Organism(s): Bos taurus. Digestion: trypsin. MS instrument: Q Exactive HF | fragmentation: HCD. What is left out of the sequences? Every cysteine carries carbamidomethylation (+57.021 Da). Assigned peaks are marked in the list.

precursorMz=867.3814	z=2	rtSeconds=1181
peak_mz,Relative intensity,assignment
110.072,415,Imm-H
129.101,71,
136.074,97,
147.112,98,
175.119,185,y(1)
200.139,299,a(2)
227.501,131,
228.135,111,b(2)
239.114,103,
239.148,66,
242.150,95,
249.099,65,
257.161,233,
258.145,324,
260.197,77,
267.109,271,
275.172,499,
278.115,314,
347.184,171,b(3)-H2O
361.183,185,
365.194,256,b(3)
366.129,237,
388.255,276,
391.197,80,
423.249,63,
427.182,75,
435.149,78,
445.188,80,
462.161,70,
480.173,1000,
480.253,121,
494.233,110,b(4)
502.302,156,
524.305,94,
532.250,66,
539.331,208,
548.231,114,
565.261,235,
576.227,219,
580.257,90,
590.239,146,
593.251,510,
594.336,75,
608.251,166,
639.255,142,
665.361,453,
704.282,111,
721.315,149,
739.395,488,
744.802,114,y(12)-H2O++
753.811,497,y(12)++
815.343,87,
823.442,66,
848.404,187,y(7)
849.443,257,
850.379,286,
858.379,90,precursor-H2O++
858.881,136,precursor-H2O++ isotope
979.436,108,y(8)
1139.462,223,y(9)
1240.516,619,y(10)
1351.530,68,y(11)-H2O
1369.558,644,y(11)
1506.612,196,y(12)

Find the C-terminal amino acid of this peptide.
Arginine, i.e. R.

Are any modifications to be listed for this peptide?
None.

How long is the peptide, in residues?
Peptide length = 14 residues.

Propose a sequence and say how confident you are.
NIHETCMSQTGWNR, 0.99

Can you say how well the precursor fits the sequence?
+4.2 ppm, based on a calculated m/z of 867.3778.